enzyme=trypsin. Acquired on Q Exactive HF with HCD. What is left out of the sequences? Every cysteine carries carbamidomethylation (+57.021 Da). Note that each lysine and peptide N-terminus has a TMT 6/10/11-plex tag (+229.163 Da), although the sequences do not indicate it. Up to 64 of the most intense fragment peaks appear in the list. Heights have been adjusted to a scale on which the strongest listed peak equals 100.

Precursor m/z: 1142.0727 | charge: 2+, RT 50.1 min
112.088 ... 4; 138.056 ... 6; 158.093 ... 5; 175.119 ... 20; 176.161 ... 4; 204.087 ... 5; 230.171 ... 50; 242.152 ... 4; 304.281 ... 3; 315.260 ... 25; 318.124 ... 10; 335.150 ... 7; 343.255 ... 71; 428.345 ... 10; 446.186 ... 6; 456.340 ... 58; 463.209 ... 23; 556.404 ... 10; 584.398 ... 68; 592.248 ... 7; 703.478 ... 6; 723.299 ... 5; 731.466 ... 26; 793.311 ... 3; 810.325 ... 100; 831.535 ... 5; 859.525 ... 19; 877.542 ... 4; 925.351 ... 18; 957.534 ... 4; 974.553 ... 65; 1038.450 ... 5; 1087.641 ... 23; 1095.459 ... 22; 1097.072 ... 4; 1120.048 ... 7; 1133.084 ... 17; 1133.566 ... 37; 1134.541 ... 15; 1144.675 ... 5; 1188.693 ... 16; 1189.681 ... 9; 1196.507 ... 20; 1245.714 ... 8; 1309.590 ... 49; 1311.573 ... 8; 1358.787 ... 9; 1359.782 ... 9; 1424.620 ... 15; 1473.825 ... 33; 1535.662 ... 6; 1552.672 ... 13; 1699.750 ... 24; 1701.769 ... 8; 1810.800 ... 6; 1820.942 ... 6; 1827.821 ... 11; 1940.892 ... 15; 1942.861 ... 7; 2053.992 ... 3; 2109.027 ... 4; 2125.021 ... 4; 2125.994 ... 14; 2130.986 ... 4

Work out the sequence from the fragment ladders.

The precursor ion (m/z 1142.0727, charge 2+) has a neutral mass of 2282.131 Da.

y ions: C-terminus first, starting mass water plus a proton (19.018):
y1 175.119: +156.101 = R
y2 335.150: +160.031 = C(+57.02)
y3 463.209: +128.059 = Q
y4 592.248: +129.039 = E
y5 723.299: +131.051 = M
y6 810.325: +87.026 = S
y7 925.351: +115.026 = D
y9 1095.459: +170.108 = a gap (could be A + V, or G + L/I, in either order)
y10 1196.507: +101.048 = T
y11 1309.590: +113.083 = L/I
y12 1424.620: +115.030 = D
y13 1552.672: +128.052 = Q
y14 1699.750: +147.078 = F
y15 1827.821: +128.071 = Q
y16 1940.892: +113.071 = L/I
Delta mass, final y ion to intact peptide (MH+): 342.25 = L/I with the terminal +229.16

b ladder as read from the N-terminus, with a proton (1.007) as the base:
b1 343.255: +342.248 = L/I with the terminal +229.16
b2 456.340: +113.085 = L/I
b3 584.398: +128.058 = Q
b4 731.466: +147.068 = F
b5 859.525: +128.059 = Q
b6 974.553: +115.028 = D
b7 1087.641: +113.088 = L/I
b8 1188.693: +101.052 = T
b9 1245.714: +57.021 = G
b10 1358.787: +113.073 = L/I
b11 1473.825: +115.038 = D
b 1820.942: +347.117 = a gap (residues unknown)
b 2109.027: +288.085 = a gap (could be C(+57.02) + Q, in either order)
Subtracting water and the last b ion from MH+: 156.10 = R

The matched peptide is LLQFQDLTGIDSMEQCR, calculated mass 2282.124 Da. The steps do not tell L from I, so the letters chosen there are not shown by the ladders.

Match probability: 0.99
Peak assignments:
- 112.088: Imm-R-NH3
- 158.093: y(1)-NH3
- 175.119: y(1)
- 230.171: tag ion
- 242.152: LQ internal
- 315.260: a(1)
- 318.124: y(2)-NH3
- 335.150: y(2)
- 343.255: b(1)
- 428.345: a(2)
- 446.186: y(3)-NH3
- 456.340: b(2)
- 463.209: y(3)
- 556.404: a(3)
- 584.398: b(3)
- 592.248: y(4)
- 723.299: y(5)
- 731.466: b(4)
- 810.325: y(6)
- 831.535: a(5)
- 859.525: b(5)
- 925.351: y(7)
- 957.534: b(6)-NH3
- 974.553: b(6)
- 1087.641: b(7)
- 1095.459: y(9)
- 1133.566: prec-NH3(2+)
- 1188.693: b(8)
- 1196.507: y(10)
- 1245.714: b(9)
- 1309.590: y(11)
- 1358.787: b(10)
- 1359.782: b(10) M+1
- 1424.620: y(12)
- 1473.825: b(11)
- 1535.662: y(13)-NH3
- 1552.672: y(13)
- 1699.750: y(14)
- 1820.942: b(14)
- 1827.821: y(15)
- 1940.892: y(16)
- 2109.027: b(16)